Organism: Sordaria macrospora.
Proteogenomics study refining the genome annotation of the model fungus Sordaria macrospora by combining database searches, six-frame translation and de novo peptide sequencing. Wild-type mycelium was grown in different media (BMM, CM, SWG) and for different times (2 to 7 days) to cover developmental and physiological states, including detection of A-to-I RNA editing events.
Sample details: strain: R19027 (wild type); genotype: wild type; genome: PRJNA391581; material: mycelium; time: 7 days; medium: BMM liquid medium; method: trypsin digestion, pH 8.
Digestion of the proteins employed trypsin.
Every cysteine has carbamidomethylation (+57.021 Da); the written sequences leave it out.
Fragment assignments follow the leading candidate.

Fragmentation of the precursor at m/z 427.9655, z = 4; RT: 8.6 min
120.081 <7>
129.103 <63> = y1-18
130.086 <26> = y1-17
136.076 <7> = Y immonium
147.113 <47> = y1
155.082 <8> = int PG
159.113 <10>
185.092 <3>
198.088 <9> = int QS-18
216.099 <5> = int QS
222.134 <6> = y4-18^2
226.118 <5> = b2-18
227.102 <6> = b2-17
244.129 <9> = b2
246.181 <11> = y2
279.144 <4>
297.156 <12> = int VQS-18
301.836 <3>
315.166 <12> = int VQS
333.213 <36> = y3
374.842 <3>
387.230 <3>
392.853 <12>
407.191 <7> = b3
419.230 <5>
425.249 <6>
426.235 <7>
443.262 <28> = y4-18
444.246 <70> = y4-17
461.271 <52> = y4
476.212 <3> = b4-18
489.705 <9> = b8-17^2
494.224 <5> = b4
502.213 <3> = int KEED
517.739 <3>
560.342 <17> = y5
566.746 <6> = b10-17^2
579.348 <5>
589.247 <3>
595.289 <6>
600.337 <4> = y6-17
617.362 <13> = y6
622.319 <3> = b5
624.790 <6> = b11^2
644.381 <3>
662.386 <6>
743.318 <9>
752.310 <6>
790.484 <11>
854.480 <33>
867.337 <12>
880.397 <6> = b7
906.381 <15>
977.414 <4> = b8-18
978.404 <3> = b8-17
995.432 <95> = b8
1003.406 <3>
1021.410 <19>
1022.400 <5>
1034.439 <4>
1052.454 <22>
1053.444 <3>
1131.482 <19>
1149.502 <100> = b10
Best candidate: KDYSKEEDPGVQSVK
Estimated confidence: near certain, 99%
Mods: none | Calculated monoisotopic mass: 1707.8315 Da | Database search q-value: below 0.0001 | Order taken from the database: K1-D2